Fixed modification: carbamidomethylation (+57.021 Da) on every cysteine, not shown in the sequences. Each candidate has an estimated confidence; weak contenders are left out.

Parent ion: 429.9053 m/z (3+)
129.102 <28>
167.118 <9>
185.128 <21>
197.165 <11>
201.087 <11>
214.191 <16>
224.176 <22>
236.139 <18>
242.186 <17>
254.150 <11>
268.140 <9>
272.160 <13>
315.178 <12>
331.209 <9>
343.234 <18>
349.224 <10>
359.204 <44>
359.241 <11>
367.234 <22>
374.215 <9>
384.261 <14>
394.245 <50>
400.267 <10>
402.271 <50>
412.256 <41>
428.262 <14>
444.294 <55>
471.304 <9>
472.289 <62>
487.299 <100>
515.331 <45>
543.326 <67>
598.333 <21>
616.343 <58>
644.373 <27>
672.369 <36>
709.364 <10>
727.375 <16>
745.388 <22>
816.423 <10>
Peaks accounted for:
359.241 → y3 +RAL
487.299 → y5 +GA
616.343 → y6 +E
745.388 → y7 +E
816.423 → y8 +A
359.204 → b3 +RTT
472.289 → b4 +I
543.326 → b5 +A
672.369 → b6 +E
185.128 → y2-18
598.333 → y6-18
727.375 → y7-18
331.209 → a3
444.294 → a4
515.331 → a5
644.373 → a6
201.087 → AE internal
Matches: {"RTTIAEEGARAL": "near certain"}
Mods: none | Calculated mass: 1286.6943 Da | Precursor mass error: -0.1 ppm | Cleavages seen: 6 of 11 | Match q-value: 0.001 | Precursor neutral mass: 1286.694 Da

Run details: In terms of species, the sample is from Caenorhabditis elegans. The sample: strain: syp-4::ha(ie29); gfp::cosa-1(meIs8); genotype: HA-tagged SYP-4, GFP-tagged COSA-1; material: meiotic nuclei from germline; time: young adult (48 hours after L1); medium: peptone-enriched nematode growth medium with E. coli OP50; treatment: bait: anti-HA antibody (SYP-4::HA); extract: anti-HA immunoprecipitation, in-gel digestion. Digestion protease: chymotrypsin.